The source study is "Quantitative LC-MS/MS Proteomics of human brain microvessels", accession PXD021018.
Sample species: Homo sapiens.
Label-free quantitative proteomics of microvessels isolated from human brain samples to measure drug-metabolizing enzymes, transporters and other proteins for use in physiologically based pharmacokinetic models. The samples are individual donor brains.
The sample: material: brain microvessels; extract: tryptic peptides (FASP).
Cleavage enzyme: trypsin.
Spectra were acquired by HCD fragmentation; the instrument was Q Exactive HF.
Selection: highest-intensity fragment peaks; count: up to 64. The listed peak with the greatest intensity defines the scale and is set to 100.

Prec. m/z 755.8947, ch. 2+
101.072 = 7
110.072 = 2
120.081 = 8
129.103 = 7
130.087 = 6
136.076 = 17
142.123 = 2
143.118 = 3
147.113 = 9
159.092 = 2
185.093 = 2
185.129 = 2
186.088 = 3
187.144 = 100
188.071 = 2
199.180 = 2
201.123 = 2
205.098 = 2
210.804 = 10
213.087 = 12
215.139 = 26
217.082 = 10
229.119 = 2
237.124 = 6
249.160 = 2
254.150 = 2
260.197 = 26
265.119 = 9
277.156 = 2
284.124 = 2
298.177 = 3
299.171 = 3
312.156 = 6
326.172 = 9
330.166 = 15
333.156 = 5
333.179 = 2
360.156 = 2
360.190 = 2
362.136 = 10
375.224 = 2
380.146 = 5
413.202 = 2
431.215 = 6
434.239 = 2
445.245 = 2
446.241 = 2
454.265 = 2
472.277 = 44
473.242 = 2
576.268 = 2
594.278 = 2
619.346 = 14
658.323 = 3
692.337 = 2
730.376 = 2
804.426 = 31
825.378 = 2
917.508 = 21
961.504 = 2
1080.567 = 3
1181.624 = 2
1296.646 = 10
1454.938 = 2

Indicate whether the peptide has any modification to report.
No modification to report.

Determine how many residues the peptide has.
13 amino acid residues.

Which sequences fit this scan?
TLDTYLGQFPDIK
Estimated probability: 0.99

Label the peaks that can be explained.
147.113 is y1, 260.197 is y2, 375.224 is y3, 472.277 is y4, 619.346 is y5, 804.426 is y7, 917.508 is y8, 1080.567 is y9, 1181.624 is y10, 1296.646 is y11, 215.139 is b2, 330.166 is b3, 431.215 is b4, 594.278 is b5, 129.103 is y1-18, 130.087 is y1-17, 454.265 is y4-18, 730.376 is y6-17, 312.156 is b3-18, 413.202 is b4-18, 576.268 is b5-18, 187.144 is a2, 185.093 is int. PD-28, 186.088 is int. GQ, 201.123 is int. LD-28, 213.087 is int. PD, 217.082 is int. DT, 229.119 is int. LD, 237.124 is int. TY-28, 249.160 is int. YL-28, 265.119 is int. TY, 277.156 is int. YL, 299.171 is int. LGQ, 326.172 is int. PDI, 333.156 is int. GQF, 360.156 is int. FPD, 362.136 is int. DTY-18, 380.146 is int. DTY, 446.241 is int. LGQF, 473.242 is int. FPDI, 101.072 is immonium Q, 120.081 is immonium F, 136.076 is immonium Y

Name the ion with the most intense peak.
The signal at m/z 187.144 corresponds to a2, namely the first 2 residues (TL), charge 1+, minus CO.

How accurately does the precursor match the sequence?
With a calculated m/z of 755.8930, the error comes to +2.2 ppm.

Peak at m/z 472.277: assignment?
The peak at m/z 472.277 belongs to y4, i.e. the last 4 residues (PDIK), charge 1+.

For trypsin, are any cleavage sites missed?
It has none.